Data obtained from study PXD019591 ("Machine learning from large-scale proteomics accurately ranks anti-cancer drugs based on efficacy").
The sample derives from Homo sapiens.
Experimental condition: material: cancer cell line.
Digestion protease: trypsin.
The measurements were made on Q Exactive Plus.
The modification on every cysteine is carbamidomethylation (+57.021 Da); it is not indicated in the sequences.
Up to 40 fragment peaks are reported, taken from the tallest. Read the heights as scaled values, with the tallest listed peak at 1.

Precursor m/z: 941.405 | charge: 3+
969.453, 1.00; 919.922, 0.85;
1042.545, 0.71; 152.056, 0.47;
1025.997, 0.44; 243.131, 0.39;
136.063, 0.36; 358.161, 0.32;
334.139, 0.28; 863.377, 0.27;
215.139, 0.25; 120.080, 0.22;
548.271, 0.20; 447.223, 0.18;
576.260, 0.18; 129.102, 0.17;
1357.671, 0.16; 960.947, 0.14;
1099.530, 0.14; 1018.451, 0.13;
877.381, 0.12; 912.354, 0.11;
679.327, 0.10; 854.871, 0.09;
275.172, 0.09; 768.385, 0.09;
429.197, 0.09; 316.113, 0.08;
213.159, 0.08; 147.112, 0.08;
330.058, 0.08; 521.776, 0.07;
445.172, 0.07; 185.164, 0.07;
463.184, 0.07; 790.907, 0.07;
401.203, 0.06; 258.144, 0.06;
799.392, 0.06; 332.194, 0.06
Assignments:
147.112  y1 +K
275.172  y2 +Q
1042.545  y9
521.776  y9++
1357.671  y12 +GEE
679.327  y12++
243.131  b2 +LE
358.161  b3 +D
429.197  b4 +A
576.260  b5 +F
129.102  y1-H2O
258.144  y2-NH3
799.392  y7-H2O
912.354  y16-H3PO4++
1018.451  y18-H3PO4++
215.139  a2
401.203  a4
548.271  a5
316.113  internal-EDA
332.194  internal-AFI
334.139  internal-DAF
447.223  internal-DAFI
120.080  Imm-F
Assignment: LEDAFIVIS[Phospho]DS[Phospho]DGEEPKEENGLQK
ID confidence: 0.90
Next best: none in contention
Elemental formula: C114H182N28O51P2
Calculated monoisotopic mass: 2821.1984 Da
Backbone bonds with an ion: 8 of 23
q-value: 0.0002
Protein: BRCA1-A complex subunit RAP80 (UIMC1, Q96RL1)
Residues: 36-59
Order not fixed by the main ion series: L1-E2, I6-D12, G13-E15, P16-L22